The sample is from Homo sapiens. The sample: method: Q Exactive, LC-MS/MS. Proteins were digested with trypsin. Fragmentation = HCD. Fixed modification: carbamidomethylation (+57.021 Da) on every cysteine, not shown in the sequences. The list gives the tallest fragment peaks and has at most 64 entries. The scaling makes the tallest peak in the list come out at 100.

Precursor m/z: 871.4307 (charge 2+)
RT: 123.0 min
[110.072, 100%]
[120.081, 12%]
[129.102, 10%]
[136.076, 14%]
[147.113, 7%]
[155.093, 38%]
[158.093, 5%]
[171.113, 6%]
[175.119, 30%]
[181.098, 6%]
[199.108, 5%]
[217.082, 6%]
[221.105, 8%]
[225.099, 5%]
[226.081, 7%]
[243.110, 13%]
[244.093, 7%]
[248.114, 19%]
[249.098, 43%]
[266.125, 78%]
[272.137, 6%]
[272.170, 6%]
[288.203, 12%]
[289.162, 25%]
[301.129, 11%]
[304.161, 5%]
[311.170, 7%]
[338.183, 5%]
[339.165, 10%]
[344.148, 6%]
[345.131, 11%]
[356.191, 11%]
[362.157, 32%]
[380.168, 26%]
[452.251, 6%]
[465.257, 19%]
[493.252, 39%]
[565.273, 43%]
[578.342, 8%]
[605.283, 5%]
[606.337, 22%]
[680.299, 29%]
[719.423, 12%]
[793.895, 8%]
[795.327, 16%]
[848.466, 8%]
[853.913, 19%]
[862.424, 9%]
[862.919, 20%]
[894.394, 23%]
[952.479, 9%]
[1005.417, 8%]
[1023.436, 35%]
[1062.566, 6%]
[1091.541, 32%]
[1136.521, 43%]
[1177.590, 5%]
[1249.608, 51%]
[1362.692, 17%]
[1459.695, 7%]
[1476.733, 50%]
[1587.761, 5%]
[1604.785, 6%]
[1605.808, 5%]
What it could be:
  HQNILLEVDDFENR - very high, 99%
Elemental formula: C75H116N22O26
Cleavages seen: 12 of 13
Protein: ATP-binding cassette sub-family A member 6 (ABCA6, Q8N139)
Location: 926-939
Order taken from the database: F11-E12
Peaks accounted for: 175.119 (y1) | 289.162 (y2) | 565.273 (y4) | 680.299 (y5) | 795.327 (y6) | 894.394 (y7) | 1023.436 (y8) | 1136.521 (y9) | 1249.608 (y10) | 1362.692 (y11) | 1476.733 (y12) | 1604.785 (y13) | 266.125 (b2) | 380.168 (b3) | 493.252 (b4) | 606.337 (b5) | 719.423 (b6) | 848.466 (b7) | 1062.566 (b9) | 1177.590 (b10) | 158.093 (y1-NH3) | 272.137 (y2-NH3) | 1459.695 (y12-NH3) | 1587.761 (y13-NH3) | 793.895 (y13-H2O++) | 248.114 (b2-H2O) | 249.098 (b2-NH3) | 362.157 (b3-H2O) | 465.257 (a4) | 578.342 (a5) | 862.424 (precursor-H2O++) | 862.919 (precursor-NH3++) | 226.081 (internal EN-H2O) | 243.110 (internal QN) | 244.093 (internal EN) | 344.148 (internal EVD) | 356.191 (internal QNI) | 110.072 (imm. H) | 120.081 (imm. F)